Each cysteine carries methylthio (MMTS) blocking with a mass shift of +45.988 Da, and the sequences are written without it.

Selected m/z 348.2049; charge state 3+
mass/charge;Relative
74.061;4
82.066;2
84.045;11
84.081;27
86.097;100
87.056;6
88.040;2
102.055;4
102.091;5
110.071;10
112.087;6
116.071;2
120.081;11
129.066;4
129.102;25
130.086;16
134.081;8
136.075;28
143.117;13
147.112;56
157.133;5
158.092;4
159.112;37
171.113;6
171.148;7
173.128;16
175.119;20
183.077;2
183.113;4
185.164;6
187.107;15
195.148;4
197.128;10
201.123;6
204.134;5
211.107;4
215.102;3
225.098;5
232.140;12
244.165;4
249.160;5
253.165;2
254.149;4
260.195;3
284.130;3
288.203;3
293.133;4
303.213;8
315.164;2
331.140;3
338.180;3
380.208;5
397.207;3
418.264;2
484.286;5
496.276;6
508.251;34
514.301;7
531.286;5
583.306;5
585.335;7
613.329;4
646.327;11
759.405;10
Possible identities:
- IAVLNNDKR (98%)
Mods: none
Chemical formula: C44H79N15O14
Mass error: -0.2 ppm
Bond coverage: 4 of 8
Residues the ladder does not order: I1-V3, N5-D7
Matched peaks:
86.10,imm L/I
84.08,imm K-NH3
175.12,y(1)
646.33,y(5)
759.41,y(6)
303.21,y(2)
87.06,imm N
112.09,imm R-NH3
380.21,y(6)++
157.13,a(2)
158.09,y(1)-NH3
88.04,imm D

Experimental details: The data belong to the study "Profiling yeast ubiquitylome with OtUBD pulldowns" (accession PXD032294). The sample is from Saccharomyces cerevisiae. The sample: material: whole cell lysate, affinity pulldown eluate; medium: YPD; time: mid-exponential phase. Proteins were digested with trypsin. The instrument was Q Exactive.